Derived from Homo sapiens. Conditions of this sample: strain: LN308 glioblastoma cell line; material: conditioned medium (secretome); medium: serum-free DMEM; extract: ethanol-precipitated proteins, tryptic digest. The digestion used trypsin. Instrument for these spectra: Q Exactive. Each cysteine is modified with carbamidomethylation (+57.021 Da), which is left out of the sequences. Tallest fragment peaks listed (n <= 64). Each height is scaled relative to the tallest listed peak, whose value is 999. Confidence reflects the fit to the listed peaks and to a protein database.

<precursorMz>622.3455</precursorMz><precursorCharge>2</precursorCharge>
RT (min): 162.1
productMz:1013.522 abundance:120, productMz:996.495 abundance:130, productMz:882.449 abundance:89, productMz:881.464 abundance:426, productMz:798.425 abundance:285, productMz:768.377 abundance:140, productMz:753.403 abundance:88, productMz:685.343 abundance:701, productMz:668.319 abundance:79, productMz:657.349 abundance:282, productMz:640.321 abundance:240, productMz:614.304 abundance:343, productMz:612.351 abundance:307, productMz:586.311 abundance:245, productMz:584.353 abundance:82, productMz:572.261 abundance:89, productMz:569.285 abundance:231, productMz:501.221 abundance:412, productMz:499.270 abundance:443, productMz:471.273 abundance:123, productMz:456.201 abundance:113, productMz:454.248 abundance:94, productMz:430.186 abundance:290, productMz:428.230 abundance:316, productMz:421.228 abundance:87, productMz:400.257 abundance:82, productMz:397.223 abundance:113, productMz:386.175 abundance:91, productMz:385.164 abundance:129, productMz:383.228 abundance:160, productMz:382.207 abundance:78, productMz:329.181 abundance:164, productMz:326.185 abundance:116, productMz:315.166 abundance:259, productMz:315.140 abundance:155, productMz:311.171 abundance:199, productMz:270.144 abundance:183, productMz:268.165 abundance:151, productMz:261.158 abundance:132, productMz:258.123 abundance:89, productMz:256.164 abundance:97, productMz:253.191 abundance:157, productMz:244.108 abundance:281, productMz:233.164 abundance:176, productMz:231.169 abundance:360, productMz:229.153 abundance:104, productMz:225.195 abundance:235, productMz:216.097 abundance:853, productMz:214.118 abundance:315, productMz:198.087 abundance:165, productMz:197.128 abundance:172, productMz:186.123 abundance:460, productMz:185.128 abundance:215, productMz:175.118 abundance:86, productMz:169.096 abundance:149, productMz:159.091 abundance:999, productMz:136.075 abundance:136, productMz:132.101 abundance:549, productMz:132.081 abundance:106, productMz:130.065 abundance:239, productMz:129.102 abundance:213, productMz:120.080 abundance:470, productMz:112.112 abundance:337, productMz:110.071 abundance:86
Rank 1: WGWALALTNVI
Certainty: 0.99
PTMs: none
Precursor mass error: +0.3 ppm
Share of listed intensity explained: 44%
Bonds covered: 8 of 10
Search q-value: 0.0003
Protein: Plasma alpha-L-fucosidase (FUCA2, Q9BTY2)
Position in protein: 457-467
Precursor neutral mass: 1242.676 Da
Stretches of unproven order: W1-G2, T8-N9
Identified fragments: y1 = 132.10; immonium W = 159.09; y2 = 231.17; b2 = 244.11; ALA internal = 256.16; LTN-H2O internal = 311.17; TNV internal = 315.17; LTN internal = 329.18; GWAL internal = 428.23; b3 = 430.19; b4 = 501.22; a5 = 586.31; b5 = 614.30; a6 = 657.35; b6 = 685.34; b7 = 798.43; b8-H2O = 881.46; b9-NH3 = 996.50; b9 = 1013.52